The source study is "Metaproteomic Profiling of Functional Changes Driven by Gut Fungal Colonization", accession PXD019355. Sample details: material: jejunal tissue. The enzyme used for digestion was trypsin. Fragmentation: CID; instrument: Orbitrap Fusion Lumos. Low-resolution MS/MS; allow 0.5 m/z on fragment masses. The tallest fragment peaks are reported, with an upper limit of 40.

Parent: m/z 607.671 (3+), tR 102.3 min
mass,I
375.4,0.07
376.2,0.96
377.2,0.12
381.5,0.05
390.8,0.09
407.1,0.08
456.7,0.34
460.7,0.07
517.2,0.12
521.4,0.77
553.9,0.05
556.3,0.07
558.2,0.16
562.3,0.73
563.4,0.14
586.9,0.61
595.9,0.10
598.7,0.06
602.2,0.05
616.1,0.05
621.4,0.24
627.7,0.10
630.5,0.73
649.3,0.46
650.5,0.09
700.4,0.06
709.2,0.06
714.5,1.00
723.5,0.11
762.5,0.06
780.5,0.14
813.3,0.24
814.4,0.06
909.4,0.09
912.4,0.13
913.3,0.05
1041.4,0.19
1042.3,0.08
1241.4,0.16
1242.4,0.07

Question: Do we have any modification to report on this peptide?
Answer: Yes, modified as follows: a TMT 6/10/11-plex tag on the N-terminus and a TMT 6/10/11-plex tag on K12.

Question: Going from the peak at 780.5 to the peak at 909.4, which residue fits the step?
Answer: The interval measures 128.9 and matches glutamate (E), residue mass 129.0.

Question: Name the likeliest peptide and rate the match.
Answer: [TMT6plex]-NVLAGEVEMSWK[TMT6plex]
Chance of being right: 99%
Not ruled out: -

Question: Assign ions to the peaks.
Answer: 376.2 [y(1)], 377.2 [y(1) iso1], 390.8 [y(4)^2+], 407.1 [b(6)^2+], 456.7 [b(7)^2+], 521.4 [b(8)^2+], 556.3 [b(3)], 562.3 [y(2)], 563.4 [y(2) iso1], 586.9 [b(9)^2+], 621.4 [b(10)-H2O^2+], 630.5 [b(10)^2+], 649.3 [y(3)], 650.5 [y(3) iso1], 714.5 [b(11)-H2O^2+], 723.5 [b(11)^2+], 762.5 [y(4)-H2O], 780.5 [y(4)], 813.3 [b(6)], 814.4 [b(6) iso1], 909.4 [y(5)], 912.4 [b(7)], 913.3 [b(7) iso1], 1041.4 [b(8)], 1042.3 [b(8) iso1]

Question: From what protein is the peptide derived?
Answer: Villin-1 (Vil1, Q62468), residues 147 to 158.

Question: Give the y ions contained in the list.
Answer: y1, y2, y3, y4 and y5.

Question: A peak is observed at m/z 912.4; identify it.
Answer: It is b(7) at m/z 912.4: the first 7 residues (NVLAGEV), charge 1+.

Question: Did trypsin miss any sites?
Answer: None present.